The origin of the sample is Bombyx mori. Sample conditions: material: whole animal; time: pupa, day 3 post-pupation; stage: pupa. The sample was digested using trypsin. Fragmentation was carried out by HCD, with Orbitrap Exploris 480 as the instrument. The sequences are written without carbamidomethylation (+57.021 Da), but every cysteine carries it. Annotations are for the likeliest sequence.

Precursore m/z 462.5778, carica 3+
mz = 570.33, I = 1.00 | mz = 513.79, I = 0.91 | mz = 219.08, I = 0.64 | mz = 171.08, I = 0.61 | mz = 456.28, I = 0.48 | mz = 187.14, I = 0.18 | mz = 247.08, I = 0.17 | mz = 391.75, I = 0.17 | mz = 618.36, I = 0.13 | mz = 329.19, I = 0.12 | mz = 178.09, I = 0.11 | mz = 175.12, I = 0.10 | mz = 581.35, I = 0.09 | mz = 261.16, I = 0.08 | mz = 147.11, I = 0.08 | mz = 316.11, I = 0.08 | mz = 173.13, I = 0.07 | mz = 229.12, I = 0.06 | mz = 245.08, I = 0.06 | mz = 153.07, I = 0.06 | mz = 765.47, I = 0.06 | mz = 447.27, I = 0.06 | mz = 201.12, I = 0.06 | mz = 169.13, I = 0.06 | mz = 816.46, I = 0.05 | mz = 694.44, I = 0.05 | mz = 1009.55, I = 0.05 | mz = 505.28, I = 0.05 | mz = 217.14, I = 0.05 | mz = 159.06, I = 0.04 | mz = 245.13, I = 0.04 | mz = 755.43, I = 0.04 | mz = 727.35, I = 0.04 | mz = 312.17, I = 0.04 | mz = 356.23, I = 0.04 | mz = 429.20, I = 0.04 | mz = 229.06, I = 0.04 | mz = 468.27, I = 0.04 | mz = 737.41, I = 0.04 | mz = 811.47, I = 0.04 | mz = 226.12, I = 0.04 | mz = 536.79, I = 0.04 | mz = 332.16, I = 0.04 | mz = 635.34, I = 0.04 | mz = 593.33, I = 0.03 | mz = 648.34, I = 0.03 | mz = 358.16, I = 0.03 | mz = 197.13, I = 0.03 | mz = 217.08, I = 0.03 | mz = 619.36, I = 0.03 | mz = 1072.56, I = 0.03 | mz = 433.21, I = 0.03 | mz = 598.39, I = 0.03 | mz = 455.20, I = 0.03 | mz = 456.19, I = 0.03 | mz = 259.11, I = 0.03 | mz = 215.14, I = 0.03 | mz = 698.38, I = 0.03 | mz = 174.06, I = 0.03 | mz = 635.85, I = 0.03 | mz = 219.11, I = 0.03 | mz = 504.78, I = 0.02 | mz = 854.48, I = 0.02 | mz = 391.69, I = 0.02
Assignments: [(175.12, "y_1 +R"), (329.19, "y_3 +PG"), (356.23, "y_6++ +LLR"), (391.75, "y_7++ +A"), (456.28, "y_8++ +E"), (513.79, "y_9++ +D"), (570.33, "y_10++ +I"), (635.85, "y_11++ +M"), (247.08, "b_2 +DM"), (312.17, "y_3-NH3"), (468.27, "y_4-NH3"), (581.35, "y_5-NH3"), (694.44, "y_6-NH3"), (765.47, "y_7-NH3"), (447.27, "y_8-H2O++"), (1009.55, "y_9-NH3"), (504.78, "y_9-H2O++"), (505.28, "y_9-NH3++"), (229.06, "b_2-H2O"), (219.08, "a_2"), (201.12, "int ID-CO"), (217.08, "int DE-CO"), (217.14, "int MI-CO"), (229.12, "int ID"), (245.08, "int DE"), (245.13, "int MI"), (316.11, "int DEA"), (358.16, "int IDE"), (429.20, "int IDEA")]
Interpretation: DMIDEALLRPGR
Match probability: 99%
Mods: none; Elemental formula: C58H100N18O19S; Matched intensity: 67%; Backbone bonds with an ion: 8 of 11; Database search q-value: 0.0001; Order taken from the database: L7-R9, P10-G11